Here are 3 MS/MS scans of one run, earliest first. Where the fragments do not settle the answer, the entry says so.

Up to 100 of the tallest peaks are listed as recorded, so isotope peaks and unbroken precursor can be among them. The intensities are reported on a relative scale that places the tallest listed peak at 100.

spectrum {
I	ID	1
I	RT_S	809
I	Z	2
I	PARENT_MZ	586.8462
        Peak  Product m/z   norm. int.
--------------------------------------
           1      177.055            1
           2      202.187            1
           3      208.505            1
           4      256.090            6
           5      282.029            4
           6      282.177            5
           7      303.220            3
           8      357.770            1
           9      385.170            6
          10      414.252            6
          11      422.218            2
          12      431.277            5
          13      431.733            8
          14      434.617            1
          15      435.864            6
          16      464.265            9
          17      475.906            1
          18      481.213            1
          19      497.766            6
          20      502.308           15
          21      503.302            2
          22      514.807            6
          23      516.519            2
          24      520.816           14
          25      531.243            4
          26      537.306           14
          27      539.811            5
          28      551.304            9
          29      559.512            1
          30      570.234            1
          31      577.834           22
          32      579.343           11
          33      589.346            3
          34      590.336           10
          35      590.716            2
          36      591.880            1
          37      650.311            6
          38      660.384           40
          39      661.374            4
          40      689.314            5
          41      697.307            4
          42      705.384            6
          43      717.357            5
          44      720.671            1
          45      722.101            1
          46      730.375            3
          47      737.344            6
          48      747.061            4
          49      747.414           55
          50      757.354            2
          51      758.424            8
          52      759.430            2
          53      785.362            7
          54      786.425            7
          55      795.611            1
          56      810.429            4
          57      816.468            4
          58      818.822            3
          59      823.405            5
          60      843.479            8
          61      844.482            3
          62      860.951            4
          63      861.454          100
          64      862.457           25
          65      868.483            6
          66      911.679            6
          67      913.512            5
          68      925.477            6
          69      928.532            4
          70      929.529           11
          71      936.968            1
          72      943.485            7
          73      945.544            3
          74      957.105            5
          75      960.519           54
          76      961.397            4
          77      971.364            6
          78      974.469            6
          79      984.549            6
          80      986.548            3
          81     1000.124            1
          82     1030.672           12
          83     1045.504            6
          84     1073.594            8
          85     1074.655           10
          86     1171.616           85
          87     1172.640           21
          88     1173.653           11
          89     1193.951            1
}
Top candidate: VLVNSASAQKR
Assignment confidence: fairly high, 90%
Fragment assignments: 303.220 = y2 | 414.252 = y3-NH3 | 422.218 = y8-H2O(2+) | 431.277 = y3 | 502.308 = y4 | 537.306 = y10(2+) | 577.834 = precursor-H2O(2+) | 589.346 = y5 | 660.384 = y6 | 730.375 = y7-NH3 | 747.414 = y7 | 861.454 = y8 | 862.457 = y8 iso1 | 943.485 = y9-NH3 | 960.519 = y9 | 1073.594 = y10

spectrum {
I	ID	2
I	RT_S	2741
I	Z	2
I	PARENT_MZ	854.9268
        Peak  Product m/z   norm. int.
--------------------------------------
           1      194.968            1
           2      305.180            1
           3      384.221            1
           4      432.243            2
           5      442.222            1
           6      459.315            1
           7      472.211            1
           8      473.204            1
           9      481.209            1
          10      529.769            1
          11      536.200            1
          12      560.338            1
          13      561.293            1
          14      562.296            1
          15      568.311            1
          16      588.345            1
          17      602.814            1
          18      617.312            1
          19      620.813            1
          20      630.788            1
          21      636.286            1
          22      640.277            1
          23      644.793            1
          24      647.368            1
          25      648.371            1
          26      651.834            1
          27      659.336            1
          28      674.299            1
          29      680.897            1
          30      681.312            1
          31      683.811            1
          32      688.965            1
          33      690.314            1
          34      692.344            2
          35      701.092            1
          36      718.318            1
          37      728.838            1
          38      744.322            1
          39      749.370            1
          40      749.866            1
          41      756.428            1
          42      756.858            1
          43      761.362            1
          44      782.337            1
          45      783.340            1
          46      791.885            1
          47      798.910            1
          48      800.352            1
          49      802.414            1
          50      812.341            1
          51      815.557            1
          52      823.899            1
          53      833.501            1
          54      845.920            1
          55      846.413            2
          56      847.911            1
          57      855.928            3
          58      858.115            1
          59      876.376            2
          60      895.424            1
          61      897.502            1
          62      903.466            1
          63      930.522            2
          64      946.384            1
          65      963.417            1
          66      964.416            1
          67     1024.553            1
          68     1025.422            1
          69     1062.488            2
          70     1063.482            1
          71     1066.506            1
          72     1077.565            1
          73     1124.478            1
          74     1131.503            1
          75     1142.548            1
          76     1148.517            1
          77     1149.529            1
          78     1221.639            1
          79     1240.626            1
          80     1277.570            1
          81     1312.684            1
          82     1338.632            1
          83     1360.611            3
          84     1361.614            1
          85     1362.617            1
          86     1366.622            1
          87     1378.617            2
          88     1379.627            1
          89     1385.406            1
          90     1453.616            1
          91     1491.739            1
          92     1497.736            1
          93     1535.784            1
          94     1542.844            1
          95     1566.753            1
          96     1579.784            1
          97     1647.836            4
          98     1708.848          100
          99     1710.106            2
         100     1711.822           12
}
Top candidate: RFQEEADSVSQTLAK
Assignment confidence: fairly high, 90%
Fragment assignments: 432.243 = b3 | 473.204 = b8-H2O(2+) | 560.338 = y5 | 630.788 = b11-NH3(2+) | 647.368 = y6 | 648.371 = y6 iso1 | 681.312 = b12-NH3(2+) | 690.314 = b5 | 744.322 = b6-NH3 | 761.362 = b6 | 845.920 = precursor-H2O(2+) | 846.413 = precursor-NH3(2+) | 876.376 = b7 | 946.384 = b8-NH3 | 963.417 = b8 | 964.416 = b8 iso1 | 1062.488 = b9 | 1063.482 = b9 iso1 | 1131.503 = b10-H2O | 1149.529 = b10 | 1277.570 = b11 | 1360.611 = b12-H2O | 1361.614 = b12-H2O iso1 | 1362.617 = b12-H2O iso2 | 1378.617 = b12 | 1379.627 = b12 iso1 | 1491.739 = b13 | 1708.848 = precursor

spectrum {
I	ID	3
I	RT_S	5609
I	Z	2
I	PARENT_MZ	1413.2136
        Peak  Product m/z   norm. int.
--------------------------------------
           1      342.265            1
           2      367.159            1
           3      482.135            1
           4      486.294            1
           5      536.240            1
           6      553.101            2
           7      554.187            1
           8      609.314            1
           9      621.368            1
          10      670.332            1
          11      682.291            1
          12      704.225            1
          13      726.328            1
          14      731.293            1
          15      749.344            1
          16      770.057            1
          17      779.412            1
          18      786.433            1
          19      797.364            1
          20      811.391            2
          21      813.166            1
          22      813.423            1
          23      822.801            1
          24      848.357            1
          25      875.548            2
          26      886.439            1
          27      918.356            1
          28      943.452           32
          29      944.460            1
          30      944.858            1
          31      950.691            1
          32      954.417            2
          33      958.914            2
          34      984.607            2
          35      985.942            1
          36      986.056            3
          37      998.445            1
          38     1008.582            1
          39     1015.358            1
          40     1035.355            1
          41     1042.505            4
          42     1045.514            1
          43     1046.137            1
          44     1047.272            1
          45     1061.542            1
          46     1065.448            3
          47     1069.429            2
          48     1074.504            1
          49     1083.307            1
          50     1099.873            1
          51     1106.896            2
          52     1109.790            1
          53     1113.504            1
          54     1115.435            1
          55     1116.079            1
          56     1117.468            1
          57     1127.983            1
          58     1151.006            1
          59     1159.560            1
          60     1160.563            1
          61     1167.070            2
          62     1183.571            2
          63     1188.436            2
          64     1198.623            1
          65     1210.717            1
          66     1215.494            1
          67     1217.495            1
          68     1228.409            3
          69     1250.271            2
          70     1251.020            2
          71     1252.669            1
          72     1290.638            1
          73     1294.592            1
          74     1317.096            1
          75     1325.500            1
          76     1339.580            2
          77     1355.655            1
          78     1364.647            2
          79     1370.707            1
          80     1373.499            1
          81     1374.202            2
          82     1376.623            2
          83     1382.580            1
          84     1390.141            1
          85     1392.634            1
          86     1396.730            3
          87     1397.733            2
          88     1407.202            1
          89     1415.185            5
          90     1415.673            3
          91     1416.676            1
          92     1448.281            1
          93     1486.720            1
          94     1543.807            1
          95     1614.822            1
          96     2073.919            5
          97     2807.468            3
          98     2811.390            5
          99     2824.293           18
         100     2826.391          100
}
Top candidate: EAEALLQSM(ox)GLTPESPIVPPPM(ox)SPSSK
Assignment confidence: low, 60%
Fragment assignments: 609.314 = b6-H2O | 749.344 = y7 | 943.452 = y9 | 944.460 = y9 iso1 | 1042.505 = y10 | 1159.560 = b11 | 1160.563 = b11 iso1 | 1252.669 = y12 | 1486.720 = b14

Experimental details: This sample is of Homo sapiens origin. Sample details: material: esophageal biopsy. Proteolytic enzyme: trypsin. Acquired on timsTOF Pro 2.